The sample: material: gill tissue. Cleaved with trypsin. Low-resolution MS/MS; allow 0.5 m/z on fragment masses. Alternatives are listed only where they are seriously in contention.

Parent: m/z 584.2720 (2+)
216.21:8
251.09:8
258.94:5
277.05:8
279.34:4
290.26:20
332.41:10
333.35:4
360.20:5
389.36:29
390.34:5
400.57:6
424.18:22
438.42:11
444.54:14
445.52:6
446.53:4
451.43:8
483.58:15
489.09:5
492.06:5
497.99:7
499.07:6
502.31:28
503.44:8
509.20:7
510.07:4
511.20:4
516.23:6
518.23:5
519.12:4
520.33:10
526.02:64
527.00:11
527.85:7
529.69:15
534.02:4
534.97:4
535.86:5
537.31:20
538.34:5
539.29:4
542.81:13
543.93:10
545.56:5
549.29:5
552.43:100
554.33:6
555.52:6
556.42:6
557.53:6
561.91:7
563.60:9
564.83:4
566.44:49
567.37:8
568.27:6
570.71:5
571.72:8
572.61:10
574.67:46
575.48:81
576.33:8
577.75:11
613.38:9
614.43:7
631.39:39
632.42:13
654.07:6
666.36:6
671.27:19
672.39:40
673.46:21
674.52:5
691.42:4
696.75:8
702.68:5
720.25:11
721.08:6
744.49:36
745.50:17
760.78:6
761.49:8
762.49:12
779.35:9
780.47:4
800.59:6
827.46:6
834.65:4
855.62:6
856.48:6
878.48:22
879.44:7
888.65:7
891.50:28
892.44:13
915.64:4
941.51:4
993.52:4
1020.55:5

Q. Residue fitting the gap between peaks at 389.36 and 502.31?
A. The distance between the peaks is 112.95, which fits the residue mass of leucine or isoleucine (L/I), 113.08.

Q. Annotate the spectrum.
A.
290.26 → y2
389.36 → y3
502.31 → y4
631.39 → y5
744.49 → y6
891.50 → y7
1020.55 → y8
277.05 → b2
424.18 → b3
537.31 → b4
666.36 → b5
779.35 → b6
878.48 → b7
993.52 → b8
613.38 → y5-H2O
575.48 → precursor-H2O++
390.34 → y3 iso1
503.44 → y4 iso1
538.34 → b4 iso1
632.42 → y5 iso1
745.50 → y6 iso1
780.47 → b6 iso1
879.44 → b7 iso1
892.44 → y7 iso1

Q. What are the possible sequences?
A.
1. M[Oxidation]EM[Oxidation]IELVDR	very high, 99%